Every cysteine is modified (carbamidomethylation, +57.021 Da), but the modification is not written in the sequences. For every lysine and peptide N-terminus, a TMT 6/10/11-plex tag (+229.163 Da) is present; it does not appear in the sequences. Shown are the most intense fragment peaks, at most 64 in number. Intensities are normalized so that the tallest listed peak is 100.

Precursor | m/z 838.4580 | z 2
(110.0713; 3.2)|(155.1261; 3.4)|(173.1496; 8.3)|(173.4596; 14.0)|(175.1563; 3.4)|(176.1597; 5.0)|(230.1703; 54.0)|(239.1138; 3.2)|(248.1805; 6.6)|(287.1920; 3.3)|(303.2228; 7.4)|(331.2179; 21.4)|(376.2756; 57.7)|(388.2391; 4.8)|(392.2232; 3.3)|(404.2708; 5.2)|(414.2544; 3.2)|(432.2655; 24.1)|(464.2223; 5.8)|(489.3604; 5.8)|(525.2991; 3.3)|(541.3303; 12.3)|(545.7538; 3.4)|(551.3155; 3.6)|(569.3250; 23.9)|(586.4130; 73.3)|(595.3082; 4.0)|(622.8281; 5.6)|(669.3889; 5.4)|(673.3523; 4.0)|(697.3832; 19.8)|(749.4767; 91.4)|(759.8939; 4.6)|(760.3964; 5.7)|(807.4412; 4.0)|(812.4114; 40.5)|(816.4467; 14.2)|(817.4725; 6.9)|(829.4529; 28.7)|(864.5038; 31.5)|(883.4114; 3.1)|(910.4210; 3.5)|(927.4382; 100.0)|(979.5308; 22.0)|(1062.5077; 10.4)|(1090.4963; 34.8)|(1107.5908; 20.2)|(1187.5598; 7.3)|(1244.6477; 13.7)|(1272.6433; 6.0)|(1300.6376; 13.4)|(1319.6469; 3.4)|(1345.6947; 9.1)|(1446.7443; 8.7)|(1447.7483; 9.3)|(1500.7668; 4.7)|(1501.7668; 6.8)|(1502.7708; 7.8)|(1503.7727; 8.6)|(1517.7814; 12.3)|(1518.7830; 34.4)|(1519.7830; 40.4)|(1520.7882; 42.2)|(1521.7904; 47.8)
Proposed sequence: TTHQDDYPIK
Assignment confidence: almost certain, 99%
Competing matches: none in contention
Molecular formula: C69[13C]8H120N16[15N]2O23; Calculated mass: 1674.8983 Da; Error: +1.9 ppm; Backbone bonds with an ion: 9 of 9; From protein: Stabilizer of axonemal microtubules 1 (SAXO1, Q8IYX7); Organism: Homo sapiens; Measured neutral mass: 1674.901 Da; Residues the ladder does not order: none
Peak annotations: {"y1": 376.2756, "y2": 489.3604, "y3": 586.4130, "y4": 749.4767, "y5": 864.5038, "y6": 979.5308, "y7": 1107.5908, "y8": 1244.6477, "y8^2": 622.8281, "y9": 1345.6947, "y9^2": 673.3523, "b1": 331.2179, "b2": 432.2655, "b3": 569.3250, "b4": 697.3832, "b5": 812.4114, "b6": 927.4382, "b6^2": 464.2223, "b7": 1090.4963, "b7^2": 545.7538, "b8": 1187.5598, "b9": 1300.6376, "b2-H2O": 414.2544, "b3-H2O": 551.3155, "a1": 303.2228, "a2": 404.2708, "a3": 541.3303, "a4": 669.3889, "a7": 1062.5077, "a9": 1272.6433, "prec-H2O^2": 829.4529, "int. TH": 239.1138, "immonium H": 110.0713, "cleaved tag": 230.1703}

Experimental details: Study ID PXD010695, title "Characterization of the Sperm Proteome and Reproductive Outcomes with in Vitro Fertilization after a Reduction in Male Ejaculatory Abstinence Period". The specimen is from Homo sapiens. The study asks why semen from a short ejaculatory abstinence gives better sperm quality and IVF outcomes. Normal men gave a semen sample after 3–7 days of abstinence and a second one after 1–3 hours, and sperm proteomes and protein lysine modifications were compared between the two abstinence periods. The sample: material: sperm from semen; clinical group: normal. The protease here was trypsin. The instrument in this experiment was Orbitrap Fusion; ions were fragmented by HCD.